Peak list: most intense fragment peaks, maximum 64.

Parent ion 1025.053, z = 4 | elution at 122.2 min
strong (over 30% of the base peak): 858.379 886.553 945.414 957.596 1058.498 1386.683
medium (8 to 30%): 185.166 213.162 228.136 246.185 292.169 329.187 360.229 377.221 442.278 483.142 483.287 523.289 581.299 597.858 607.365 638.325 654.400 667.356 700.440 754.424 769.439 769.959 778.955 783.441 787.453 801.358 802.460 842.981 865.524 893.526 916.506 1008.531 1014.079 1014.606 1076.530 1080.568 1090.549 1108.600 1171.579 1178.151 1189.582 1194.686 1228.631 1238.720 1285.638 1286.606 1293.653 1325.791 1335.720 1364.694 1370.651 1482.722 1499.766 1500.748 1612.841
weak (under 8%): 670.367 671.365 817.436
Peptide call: IVYKPVSVAGPTLETFVGANINTILITNLLSGM(diox)DYNVK, probability 40%
Marked peaks: y2 (246.185); y3 (360.229); y4 (523.289); y5 (638.325); y6 (801.358); y7 (858.379); y8 (945.414); y9 (1058.498); y10 (1171.579); y11 (1285.638); y12 (1386.683); y13 (1499.766); y14 (1612.841); b2 (213.162); b6 (700.440); b8 (886.553); b9 (957.596); b10 (1014.606); b13 (1325.791); y13-NH3 (1482.722); b12-H2O (1194.686); b12-H2O^2 (597.858); b13-H2O^2 (654.400); b15-H2O^2 (769.439); b16-H2O^2 (842.981); b20-NH3^2 (1014.079); b23-NH3^2 (1178.151); a2 (185.166); int. NI (228.136); int. YK (292.169); int. INT (329.187)

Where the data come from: The sample was obtained from Sus scrofa. Sample conditions: material: small intestinal submucosa; treatment: decellularized (commercial). The peptides result from digestion with trypsin. Measured on Orbitrap Fusion.